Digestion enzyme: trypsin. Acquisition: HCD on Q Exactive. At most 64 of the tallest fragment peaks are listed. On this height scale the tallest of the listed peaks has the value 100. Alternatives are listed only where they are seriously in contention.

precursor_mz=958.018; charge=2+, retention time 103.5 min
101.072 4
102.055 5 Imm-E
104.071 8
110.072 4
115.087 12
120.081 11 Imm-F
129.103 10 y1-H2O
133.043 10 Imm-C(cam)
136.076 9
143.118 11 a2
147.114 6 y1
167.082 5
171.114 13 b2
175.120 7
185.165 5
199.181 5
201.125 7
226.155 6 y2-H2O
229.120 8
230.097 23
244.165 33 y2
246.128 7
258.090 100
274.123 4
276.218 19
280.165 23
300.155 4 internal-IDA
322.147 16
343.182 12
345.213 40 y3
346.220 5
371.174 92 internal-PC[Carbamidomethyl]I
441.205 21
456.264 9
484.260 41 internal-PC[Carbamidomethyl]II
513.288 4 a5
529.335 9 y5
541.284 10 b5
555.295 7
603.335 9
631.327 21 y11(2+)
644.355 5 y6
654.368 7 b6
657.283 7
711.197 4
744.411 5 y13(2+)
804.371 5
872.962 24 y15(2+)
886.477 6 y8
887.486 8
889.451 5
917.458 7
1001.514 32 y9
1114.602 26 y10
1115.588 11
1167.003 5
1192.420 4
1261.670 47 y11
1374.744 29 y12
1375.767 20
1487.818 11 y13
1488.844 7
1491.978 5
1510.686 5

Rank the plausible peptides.
VAPC[Carbamidomethyl]IIFIDEIDAITPK 99%

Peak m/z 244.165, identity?
m/z: 244.165 | Ion: y2 | Description: the last 2 residues (PK), charge 1+

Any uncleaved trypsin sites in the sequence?
Zero missed sites.